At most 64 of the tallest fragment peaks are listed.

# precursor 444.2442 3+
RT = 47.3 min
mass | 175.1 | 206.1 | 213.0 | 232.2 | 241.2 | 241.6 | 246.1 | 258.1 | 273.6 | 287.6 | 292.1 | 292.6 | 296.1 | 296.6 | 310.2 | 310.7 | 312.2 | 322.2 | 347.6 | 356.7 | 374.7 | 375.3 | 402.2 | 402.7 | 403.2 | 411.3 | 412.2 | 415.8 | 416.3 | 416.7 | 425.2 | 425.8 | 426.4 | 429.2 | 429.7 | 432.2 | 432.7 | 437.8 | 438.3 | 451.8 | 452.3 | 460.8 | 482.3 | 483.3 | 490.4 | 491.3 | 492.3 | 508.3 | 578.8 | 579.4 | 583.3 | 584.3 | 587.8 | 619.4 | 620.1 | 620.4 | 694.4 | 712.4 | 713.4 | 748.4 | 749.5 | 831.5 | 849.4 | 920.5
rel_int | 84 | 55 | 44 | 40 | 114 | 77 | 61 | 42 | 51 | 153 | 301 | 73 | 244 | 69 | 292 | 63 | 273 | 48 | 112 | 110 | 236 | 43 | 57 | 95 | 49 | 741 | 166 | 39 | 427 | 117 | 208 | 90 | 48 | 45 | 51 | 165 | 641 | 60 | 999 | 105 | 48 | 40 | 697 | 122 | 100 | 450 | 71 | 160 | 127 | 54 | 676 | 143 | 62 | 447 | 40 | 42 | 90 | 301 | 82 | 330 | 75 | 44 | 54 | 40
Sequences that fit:
* (+304.21)-WQETAVHR (almost certain)
Mods: a TMTpro tag on the N-terminus
Monoisotopic mass: 1329.7114 Da
Precursor mass error: -0.5 ppm
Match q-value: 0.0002
Species: Streptomyces formicae
Labelled peaks: y1 at 175.1, y2 at 312.2, y3 at 411.3, y3++ at 206.1, y4 at 482.3, y4++ at 241.6, y5 at 583.3, y5++ at 292.1, y6 at 712.4, y6++ at 356.7, b1 at 491.3, b2 at 619.4, b2++ at 310.2, b3 at 748.4, b3++ at 374.7, b4 at 849.4, b4++ at 425.2, b5 at 920.5, b5++ at 460.8, b7++ at 578.8, y6-H2O++ at 347.6, b4-H2O at 831.5, b4-H2O++ at 416.3, b5-H2O++ at 451.8, prec-H2O+++ at 438.3, y3 M+1 at 412.2, y4 M+1 at 483.3, b1 M+1 at 492.3, y5 M+1 at 584.3, y6 M+1 at 713.4, b3 M+1 at 749.5

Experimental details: This sample is of Streptomyces formicae origin. Sample conditions: material: whole-cell biomass; medium: SFM agar; time: 5 days growth. The protein sample was treated with trypsin for digestion. Fragmentation by CID; spectra measured on Orbitrap Eclipse. Low-resolution MS/MS; allow 0.5 m/z on fragment masses.